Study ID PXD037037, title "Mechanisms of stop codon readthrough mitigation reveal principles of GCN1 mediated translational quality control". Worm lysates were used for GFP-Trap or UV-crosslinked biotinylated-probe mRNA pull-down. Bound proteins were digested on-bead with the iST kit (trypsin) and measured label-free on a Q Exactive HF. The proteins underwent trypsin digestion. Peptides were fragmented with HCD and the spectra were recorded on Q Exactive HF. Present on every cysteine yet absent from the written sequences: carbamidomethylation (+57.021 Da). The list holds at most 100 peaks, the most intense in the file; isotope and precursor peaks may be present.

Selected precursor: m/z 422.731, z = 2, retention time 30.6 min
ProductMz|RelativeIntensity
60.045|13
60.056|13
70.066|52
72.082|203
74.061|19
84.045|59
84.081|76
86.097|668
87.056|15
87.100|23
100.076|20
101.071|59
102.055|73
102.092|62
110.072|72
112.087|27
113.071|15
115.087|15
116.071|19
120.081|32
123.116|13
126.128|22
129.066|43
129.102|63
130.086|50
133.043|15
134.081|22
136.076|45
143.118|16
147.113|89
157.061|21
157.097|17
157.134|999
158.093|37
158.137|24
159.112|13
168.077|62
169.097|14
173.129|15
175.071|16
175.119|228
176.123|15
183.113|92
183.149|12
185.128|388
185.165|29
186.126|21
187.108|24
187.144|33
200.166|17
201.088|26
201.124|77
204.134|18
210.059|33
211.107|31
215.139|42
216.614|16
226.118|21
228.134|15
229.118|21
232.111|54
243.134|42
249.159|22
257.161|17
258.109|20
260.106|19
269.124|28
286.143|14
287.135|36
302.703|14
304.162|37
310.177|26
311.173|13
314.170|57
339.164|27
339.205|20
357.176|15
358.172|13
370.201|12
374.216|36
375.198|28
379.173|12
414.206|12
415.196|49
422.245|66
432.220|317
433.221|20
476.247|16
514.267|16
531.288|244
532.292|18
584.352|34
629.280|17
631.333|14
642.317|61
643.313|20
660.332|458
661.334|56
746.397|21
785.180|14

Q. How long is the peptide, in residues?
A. Residue count: 8.

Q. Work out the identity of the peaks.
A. y_1 +R (175.119), y_2 +E (304.162), y_3 +A (375.198), y_4 +G (432.220), y_4^2 (216.614), y_5 +V (531.288), y_6 +E (660.332), b_2 +AI (185.128), b_3 +E (314.170), y_1-NH3 (158.093), y_2-NH3 (287.135), y_3-NH3 (358.172), y_4-H2O (414.206), y_4-NH3 (415.196), y_5-NH3 (514.267), y_6-H2O (642.317), a_2 (157.134), internal GA-CO (101.071), internal GA (129.066), internal VG-CO (129.102), internal VG (157.097), internal AE (201.088), internal EV-CO (201.124), internal EV-H2O (211.107), internal IE-CO (215.139), internal VGA (228.134), internal EV (229.118), internal IE (243.134), internal GAE (258.109), internal EVGA (357.176), immonium V (72.082), immonium E-H2O (84.045), immonium L/I (86.097), immonium E (102.055), immonium R-NH3 (112.087), immonium L/I iso1 (87.100), a_2 iso1 (158.137), y_1 iso1 (176.123), y_4 iso1 (433.221), y_5 iso1 (532.292), y_6 iso1 (661.334)

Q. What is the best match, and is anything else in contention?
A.
#1 AIEVGAER (confidence 99%)

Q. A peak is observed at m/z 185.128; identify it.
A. The peak at m/z 185.128 is the ion b_2, which here means the first 2 residues (AI), charge 1+.

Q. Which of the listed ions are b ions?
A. b2 and b3.

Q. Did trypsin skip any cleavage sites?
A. It has none.